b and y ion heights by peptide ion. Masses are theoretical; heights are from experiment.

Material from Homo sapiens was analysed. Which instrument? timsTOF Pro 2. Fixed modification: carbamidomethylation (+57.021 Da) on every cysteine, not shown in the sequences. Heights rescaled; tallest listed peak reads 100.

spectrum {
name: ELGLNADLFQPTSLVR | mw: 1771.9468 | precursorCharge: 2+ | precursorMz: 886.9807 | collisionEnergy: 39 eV
m/z	Relative [%]	ion
672.404	66.7	y6
713.346	45.7	b7
800.462	100.0	y7
826.430	50.6	b8
947.531	42.0	y8
1060.615	42.0	y9
1175.642	23.5	y10
1246.679	67.9	y11
}

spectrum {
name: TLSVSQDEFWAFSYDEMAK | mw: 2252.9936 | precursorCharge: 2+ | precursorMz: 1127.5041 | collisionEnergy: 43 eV
m/z	Relative [%]	ion
302.171	62.4	b3
593.260	45.6	y5
756.323	42.6	y6
843.355	49.5	y7
860.400	52.5	b8
990.424	100.0	y8
1007.468	83.2	b9
1061.461	28.7	y9
1193.547	75.2	b10
1247.540	37.6	y10
1394.609	21.8	y11
}

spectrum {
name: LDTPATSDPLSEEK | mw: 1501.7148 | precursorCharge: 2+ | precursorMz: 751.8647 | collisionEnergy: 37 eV
m/z	Relative [%]	ion
330.166	100.0	b3
427.219	60.7	b4
498.256	86.9	b5
599.304	50.0	b6
686.336	92.9	b7
702.367	79.8	y6
801.362	78.6	b8
817.394	96.4	y7
904.426	29.8	y8
1005.474	67.9	y9
1076.511	90.5	y10
1173.563	64.3	y11
}

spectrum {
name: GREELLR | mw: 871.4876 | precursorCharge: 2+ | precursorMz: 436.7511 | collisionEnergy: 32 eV
m/z	Relative [%]	ion
288.203	70.5	y2
343.172	100.0	b3
401.287	37.1	y3
472.215	71.4	b4
530.330	65.7	y4
585.299	55.2	b5
659.372	68.6	y5
698.383	50.5	b6
}

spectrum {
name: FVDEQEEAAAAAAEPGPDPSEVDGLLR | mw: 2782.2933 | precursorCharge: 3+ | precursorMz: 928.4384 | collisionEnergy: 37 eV
m/z	Relative [%]	ion
362.171	13.2	b3
458.309	35.9	y4
491.214	26.6	b4
493.269	32.8	y9++
573.336	5.9	y5
599.309	50.4	y11++
619.272	7.8	b5
627.820	23.5	y12++
672.404	13.7	y6
676.346	100.0	y13++
740.868	29.4	y14++
748.315	18.5	b6
801.446	11.5	y7
811.905	19.9	y16++
847.423	16.8	y17++
877.357	12.3	b7
948.395	16.0	b8
953.979	30.8	y20++
985.531	22.1	y9
1019.432	44.5	b9
1083.021	12.0	y22++
1090.469	26.6	b10
1100.558	16.0	y10
1161.506	26.9	b11
1197.611	25.8	y11
1232.543	6.4	b12
1254.632	7.6	y12
1303.580	12.9	b13
1351.685	20.4	y13
1432.623	14.3	b14
1480.728	16.5	y14
1551.765	15.1	y15
1586.697	14.3	b16
}

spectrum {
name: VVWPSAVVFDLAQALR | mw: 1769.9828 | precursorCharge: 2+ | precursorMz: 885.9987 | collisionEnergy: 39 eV
m/z	Relative [%]	ion
359.240	76.8	y3
482.276	65.1	b4
487.299	57.0	y4
558.336	80.2	y5
640.345	100.0	b6
786.447	61.6	y7
838.482	23.3	b8
933.515	25.6	y8
1032.584	58.2	y9
1131.652	48.8	y10
1202.689	11.6	y11
1289.721	60.4	y12
1386.774	32.6	y13
}

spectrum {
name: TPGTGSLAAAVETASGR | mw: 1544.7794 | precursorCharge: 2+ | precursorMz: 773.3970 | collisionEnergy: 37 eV
m/z	Relative [%]	ion
357.177	48.0	b4
491.257	72.6	y5
501.230	100.0	b6
614.314	70.6	b7
620.300	45.1	y6
685.352	53.9	b8
719.368	46.1	y7
756.389	63.7	b9
790.405	98.0	y8
861.442	50.0	y9
932.480	94.1	y10
1045.564	18.6	y11
1132.596	53.9	y12
1189.617	48.0	y13
}

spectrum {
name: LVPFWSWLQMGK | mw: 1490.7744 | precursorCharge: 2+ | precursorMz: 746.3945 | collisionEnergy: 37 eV
m/z	Relative [%]	ion
204.134	54.8	y2
335.175	69.6	y3
463.233	61.3	y4
576.317	64.3	y5
730.392	36.3	b6
762.397	59.5	y6
849.429	100.0	y7
1035.508	53.0	y8
1182.576	44.0	y9
1279.629	42.3	y10
}

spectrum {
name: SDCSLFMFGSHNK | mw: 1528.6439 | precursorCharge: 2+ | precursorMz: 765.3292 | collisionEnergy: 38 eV
m/z	Relative [%]	ion
363.097	75.2	b3
398.215	33.1	y3
450.129	50.4	b4
485.247	56.2	y4
542.268	100.0	y5
689.337	49.6	y6
710.281	66.1	b6
820.377	60.4	y7
841.322	42.1	b7
967.445	33.9	y8
1080.530	35.5	y9
1167.562	45.5	y10
1327.592	47.9	y11
}

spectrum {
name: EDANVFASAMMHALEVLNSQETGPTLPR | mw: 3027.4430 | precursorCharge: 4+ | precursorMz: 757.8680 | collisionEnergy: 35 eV
m/z	Relative [%]	ion
640.378	78.7	y6
741.425	34.0	y7
747.331	100.0	b7
870.468	45.8	y8
998.527	50.0	y9
}